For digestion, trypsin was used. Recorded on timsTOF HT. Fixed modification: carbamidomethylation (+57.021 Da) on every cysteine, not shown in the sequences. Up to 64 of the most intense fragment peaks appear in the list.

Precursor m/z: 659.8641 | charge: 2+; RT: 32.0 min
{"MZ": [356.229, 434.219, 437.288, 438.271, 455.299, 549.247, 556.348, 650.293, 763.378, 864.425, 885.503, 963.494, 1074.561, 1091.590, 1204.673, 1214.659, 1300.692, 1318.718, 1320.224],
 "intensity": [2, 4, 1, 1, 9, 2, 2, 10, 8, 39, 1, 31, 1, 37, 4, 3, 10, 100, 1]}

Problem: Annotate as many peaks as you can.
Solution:
1318.718	parent
864.425	y8
1091.590	y10
963.494	y9
650.293	y6
455.299	b4
763.378	y7
434.219	y4
1204.673	y11
556.348	b5
549.247	y5
356.229	b3
885.503	b8
437.288	b4-H2O
438.271	b4-NH3
1074.561	y10-NH3

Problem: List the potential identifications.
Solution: NIKVTITDMAGR
Probability: 0.99

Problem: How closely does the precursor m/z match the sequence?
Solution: That is an error of +4.7 ppm, since the calculated m/z is 659.8610.

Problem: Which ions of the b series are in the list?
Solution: b3, b4, b5 and b8.

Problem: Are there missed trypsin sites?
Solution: n = 1; after K3.

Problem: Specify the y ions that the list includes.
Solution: y4, y5, y6, y7, y8, y9, y10 and y11.